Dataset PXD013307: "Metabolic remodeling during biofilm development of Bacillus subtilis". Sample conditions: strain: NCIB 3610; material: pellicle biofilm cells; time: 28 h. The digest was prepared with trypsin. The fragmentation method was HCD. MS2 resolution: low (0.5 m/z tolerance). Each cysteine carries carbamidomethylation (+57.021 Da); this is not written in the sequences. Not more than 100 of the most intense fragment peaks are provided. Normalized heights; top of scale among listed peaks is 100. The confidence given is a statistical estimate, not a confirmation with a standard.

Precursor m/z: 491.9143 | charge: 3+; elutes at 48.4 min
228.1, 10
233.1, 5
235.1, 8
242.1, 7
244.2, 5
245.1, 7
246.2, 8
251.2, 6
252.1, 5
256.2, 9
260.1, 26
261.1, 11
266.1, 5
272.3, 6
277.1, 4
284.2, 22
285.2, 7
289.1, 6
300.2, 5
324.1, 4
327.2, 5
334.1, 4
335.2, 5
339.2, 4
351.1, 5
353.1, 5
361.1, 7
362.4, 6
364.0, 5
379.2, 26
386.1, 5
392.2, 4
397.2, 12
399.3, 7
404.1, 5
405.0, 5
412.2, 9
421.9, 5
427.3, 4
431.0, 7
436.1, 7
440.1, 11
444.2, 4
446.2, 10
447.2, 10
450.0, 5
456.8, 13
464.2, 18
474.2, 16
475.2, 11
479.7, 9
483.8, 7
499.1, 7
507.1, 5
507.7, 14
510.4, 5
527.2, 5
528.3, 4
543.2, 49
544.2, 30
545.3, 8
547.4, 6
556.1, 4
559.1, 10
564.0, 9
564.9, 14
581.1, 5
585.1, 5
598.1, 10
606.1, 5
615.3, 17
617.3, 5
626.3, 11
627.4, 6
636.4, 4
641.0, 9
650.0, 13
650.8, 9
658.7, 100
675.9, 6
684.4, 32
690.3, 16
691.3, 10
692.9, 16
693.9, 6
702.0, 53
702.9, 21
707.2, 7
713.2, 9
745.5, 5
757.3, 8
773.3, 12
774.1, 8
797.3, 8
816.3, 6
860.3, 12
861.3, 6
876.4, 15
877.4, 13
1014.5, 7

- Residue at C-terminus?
  The residue is lysine (K).

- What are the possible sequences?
  ASSTNHWFPWLK (almost certain)

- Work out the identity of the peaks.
  246.2 (b3); 260.1 (y2); 446.2 (y3); 507.7 (y7++); 543.2 (y4); 598.1 (b6); 658.7 (y10++); 690.3 (y5); 702.0 (y11++); 876.4 (y6)

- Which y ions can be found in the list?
  y2, y3, y4, y5, y6, y7, y10 and y11.

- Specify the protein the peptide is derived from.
  Putative hydrolase YdeN (ydeN, P96671), residues 13 to 24.

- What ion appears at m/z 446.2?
  m/z 446.2 corresponds to y3, i.e. the last 3 residues (WLK), charge 1+.